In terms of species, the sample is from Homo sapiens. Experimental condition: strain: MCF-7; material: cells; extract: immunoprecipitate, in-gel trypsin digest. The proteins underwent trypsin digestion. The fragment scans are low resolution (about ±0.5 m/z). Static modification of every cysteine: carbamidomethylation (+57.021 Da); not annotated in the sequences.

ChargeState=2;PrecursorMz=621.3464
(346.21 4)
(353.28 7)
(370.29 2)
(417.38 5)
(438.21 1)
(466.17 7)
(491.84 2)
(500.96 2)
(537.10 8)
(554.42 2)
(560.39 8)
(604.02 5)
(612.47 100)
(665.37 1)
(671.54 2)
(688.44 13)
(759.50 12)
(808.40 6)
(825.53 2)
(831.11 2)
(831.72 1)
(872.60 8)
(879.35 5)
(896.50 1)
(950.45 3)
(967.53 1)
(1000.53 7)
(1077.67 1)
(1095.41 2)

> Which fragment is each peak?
{"y3": 346.21, "b3-NH3": 353.28, "b3": 370.29, "y4": 417.38, "b5": 554.42, "y5": 560.39, "parent-H2O²⁺": 612.47, "y6": 688.44, "y7": 759.50, "b7-NH3": 808.40, "b7": 825.53, "y8": 872.60, "b9-NH3": 950.45, "y9": 1000.53, "b10-H2O": 1077.67}

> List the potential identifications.
QLQLAQE(me)AAQK - 90%

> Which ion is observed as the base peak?
The annotation at m/z 612.47 is parent-H2O²⁺, which stands for the whole peptide after loss of water.

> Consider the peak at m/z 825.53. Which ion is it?
Ion: b7. m/z: 825.53. Corresponds to the first 7 residues (QLQLAQE), charge 1+.